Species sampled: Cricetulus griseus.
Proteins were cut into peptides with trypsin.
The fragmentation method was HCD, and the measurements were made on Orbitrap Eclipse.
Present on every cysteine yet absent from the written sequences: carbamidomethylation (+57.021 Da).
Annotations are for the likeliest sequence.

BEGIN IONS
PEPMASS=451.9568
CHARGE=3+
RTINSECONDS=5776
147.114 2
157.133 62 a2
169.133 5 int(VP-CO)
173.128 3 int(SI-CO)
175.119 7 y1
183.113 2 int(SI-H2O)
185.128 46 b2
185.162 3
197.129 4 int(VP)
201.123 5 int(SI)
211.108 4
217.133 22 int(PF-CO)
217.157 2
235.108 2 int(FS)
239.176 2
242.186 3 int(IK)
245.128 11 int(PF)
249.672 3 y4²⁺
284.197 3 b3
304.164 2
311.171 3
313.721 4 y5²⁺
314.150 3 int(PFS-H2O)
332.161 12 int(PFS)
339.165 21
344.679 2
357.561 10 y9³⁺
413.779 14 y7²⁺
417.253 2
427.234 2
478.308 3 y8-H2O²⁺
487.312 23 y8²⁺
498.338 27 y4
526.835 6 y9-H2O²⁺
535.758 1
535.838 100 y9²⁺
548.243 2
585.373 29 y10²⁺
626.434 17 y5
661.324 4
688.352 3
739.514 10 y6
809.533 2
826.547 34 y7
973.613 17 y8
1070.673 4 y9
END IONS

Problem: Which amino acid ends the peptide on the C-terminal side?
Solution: That is arginine (R).

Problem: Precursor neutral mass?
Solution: Mass (neutral) 1352.849 Da, computed as (m/z − 1.00728) × 3.

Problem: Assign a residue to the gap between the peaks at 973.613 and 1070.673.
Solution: The distance between the peaks is 97.060, which fits the residue mass of proline (P), 97.053.

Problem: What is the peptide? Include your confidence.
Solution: ALVPFSIKPLLR
Conf.: 99%